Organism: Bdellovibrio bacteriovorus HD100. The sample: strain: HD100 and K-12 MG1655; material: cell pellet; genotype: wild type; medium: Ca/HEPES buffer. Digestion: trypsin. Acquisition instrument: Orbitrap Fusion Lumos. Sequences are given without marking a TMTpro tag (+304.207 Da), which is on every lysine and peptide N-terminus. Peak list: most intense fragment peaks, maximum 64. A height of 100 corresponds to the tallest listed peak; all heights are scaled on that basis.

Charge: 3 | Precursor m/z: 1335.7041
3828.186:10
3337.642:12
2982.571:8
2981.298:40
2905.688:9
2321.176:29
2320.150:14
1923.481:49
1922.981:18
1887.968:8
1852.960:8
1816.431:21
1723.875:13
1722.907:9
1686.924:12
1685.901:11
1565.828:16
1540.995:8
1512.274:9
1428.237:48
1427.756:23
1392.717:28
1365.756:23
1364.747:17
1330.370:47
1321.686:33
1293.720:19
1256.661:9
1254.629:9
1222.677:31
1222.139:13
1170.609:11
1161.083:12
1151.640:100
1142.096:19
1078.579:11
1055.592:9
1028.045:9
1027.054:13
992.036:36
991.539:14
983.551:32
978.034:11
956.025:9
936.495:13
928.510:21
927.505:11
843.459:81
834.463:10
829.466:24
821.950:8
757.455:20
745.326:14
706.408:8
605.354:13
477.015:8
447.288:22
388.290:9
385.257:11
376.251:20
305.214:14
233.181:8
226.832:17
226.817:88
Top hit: AAGTTTESETKPAGAATEGTAEAAAPAPEATVTPIR
Conf.: very high, 99%
Also possible: nothing close
Formula: C158[13C]14H284N42[15N]4O62 | Error: +1.7 ppm | Intensity explained: 45% | Cleavages seen: 21 of 35 | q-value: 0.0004 | Measured neutral mass: 4004.090 Da
Fragment annotation:
| m/z | ion |
|---|---|
| 385.257 | y3 |
| 757.455 | y7 |
| 983.551 | y9 |
| 1151.640 | y11 |
| 1222.677 | y12 |
| 1293.720 | y13 |
| 1364.747 | y14 |
| 1722.907 | y18 |
| 2320.150 | y25 |
| 2982.571 | y28 |
| 376.251 | b1 |
| 447.288 | b2 |
| 605.354 | b4 |
| 706.408 | b5 |
| 936.495 | b7 |
| 1685.901 | b11 |
| 843.459 | b11^2+ |
| 927.505 | b13^2+ |
| 956.025 | b14^2+ |
| 991.539 | b15^2+ |
| 1027.054 | b16^2+ |
| 1142.096 | b18^2+ |
| 1170.609 | b19^2+ |
| 1256.661 | b21^2+ |
| 1427.756 | b25^2+ |
| 834.463 | b11-H2O^2+ |
| 305.214 | intact tag |
| 1365.756 | y14 M+1 |